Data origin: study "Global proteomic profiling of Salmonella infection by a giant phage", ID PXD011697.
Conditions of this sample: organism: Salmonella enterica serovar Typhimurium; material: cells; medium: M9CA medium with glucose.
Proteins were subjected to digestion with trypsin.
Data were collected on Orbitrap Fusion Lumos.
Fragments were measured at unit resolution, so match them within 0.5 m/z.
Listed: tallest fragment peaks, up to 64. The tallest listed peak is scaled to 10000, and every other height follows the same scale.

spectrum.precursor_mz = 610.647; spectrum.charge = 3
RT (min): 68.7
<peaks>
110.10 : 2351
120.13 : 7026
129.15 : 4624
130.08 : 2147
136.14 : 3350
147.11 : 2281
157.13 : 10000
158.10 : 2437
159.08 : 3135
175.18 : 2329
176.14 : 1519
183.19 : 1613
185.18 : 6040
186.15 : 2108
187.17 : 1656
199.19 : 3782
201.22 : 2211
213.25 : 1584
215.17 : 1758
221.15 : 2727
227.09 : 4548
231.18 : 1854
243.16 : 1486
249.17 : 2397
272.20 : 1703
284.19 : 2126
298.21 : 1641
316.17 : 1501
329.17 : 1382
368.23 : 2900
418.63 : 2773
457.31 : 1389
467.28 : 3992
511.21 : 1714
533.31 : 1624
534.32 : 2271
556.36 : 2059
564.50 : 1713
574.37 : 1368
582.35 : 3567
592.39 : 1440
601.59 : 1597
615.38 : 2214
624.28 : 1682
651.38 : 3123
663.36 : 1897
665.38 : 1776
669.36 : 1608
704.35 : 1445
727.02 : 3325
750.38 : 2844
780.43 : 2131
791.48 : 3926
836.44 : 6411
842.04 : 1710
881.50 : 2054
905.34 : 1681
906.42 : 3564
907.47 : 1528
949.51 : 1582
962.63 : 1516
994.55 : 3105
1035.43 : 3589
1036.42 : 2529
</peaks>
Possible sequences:
1. (+26)-AGVNVDSVILPDGEQYK - 0.85
2. another sequence or form - 0.15
Share of listed intensity explained: 27%; Backbone bonds with an ion: 9 of 16; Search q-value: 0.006
Interpreted peaks: 836.44 y7, 129.15 y1-H2O, 467.28 b5, 582.35 b6, 136.14 Imm-Y, 651.38 b7-H2O, 994.55 b10, 368.23 b4, 750.38 b8-H2O, 147.11 y1, 284.19 y4 2+, 881.50 b9, 624.28 y5, 669.36 b7, 949.51 y8